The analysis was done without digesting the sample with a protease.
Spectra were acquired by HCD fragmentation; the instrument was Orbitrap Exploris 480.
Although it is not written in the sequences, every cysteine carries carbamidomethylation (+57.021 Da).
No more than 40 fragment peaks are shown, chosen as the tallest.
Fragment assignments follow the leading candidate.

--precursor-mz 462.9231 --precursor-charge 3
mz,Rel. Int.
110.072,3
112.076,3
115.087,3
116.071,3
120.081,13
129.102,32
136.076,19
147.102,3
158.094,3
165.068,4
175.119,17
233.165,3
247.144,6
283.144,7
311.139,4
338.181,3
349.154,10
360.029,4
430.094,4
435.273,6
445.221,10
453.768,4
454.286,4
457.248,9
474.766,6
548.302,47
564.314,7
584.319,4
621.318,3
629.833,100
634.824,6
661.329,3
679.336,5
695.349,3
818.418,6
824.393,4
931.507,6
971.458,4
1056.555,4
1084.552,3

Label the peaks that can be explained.
y(1): 175.119
y(3): 435.273
y(4): 564.314
y(5): 679.336
y(7)^2: 474.766
y(8)^2: 548.302
y(9)^2: 629.833
y(1)-NH3: 158.094
y(5)-H2O: 661.329
y(6)-NH3: 818.418
y(7)-NH3: 931.507
y(9)-NH3^2: 621.318
prec-NH3^3: 457.248
internal YF-CO: 283.144
internal YF: 311.139
Imm-F: 120.081
Imm-Y: 136.076

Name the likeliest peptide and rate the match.
KYFIRDEFLR (firm)

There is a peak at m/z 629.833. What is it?
At m/z 629.833 the ion is y(9)^2, which denotes the last 9 residues (YFIRDEFLR), charge 2+.

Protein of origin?
Guanine nucleotide-binding protein G(s) subunit alpha isoforms short (GNAS, P63092), residues 338 to 347.

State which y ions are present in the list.
y1, y3, y4, y5, y7, y8 and y9.

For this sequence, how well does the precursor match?
A theoretical m/z of 462.9225 puts the error at +1.4 ppm.